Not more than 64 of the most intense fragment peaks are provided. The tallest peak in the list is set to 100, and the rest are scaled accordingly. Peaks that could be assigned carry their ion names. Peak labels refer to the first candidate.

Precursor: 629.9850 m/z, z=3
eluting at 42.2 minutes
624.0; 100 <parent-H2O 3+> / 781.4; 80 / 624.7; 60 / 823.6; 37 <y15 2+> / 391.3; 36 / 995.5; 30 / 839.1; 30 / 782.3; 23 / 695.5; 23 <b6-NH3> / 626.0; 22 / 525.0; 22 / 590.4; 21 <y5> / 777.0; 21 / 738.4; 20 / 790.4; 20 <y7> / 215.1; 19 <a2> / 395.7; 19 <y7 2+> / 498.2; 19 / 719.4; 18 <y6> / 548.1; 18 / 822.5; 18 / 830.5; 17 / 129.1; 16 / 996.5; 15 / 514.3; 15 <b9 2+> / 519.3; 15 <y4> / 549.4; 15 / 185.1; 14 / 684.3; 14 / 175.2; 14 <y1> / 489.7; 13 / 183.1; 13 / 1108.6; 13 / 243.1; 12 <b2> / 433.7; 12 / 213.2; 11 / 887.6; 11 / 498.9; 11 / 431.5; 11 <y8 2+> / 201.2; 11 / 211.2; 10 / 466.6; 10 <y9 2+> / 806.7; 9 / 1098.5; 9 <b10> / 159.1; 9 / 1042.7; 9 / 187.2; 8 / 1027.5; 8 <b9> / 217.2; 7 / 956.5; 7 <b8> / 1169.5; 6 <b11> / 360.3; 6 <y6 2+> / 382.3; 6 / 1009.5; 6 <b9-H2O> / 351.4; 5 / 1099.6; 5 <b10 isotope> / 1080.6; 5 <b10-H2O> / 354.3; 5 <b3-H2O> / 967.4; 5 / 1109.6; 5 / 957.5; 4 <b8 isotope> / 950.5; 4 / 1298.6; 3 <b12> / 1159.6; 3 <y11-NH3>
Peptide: ELEARLEDAAAEASKER, secure
PTMs: none; Formula: C77H130N24O31; Error: -0.1 ppm; Intensity explained: 38%; Bonds covered: 8 of 16

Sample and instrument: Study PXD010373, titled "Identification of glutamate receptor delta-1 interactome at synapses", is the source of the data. The material is from Mus musculus. Sample details: strain: Swiss; material: brain synaptic membrane fraction; time: postnatal day 15; extract: immunoprecipitation, on-bead tryptic digest. Digestion was done with trypsin. Recorded with HCD fragmentation (instrument: Orbitrap Fusion Lumos). Fragments were measured at unit resolution, so match them within 0.5 m/z.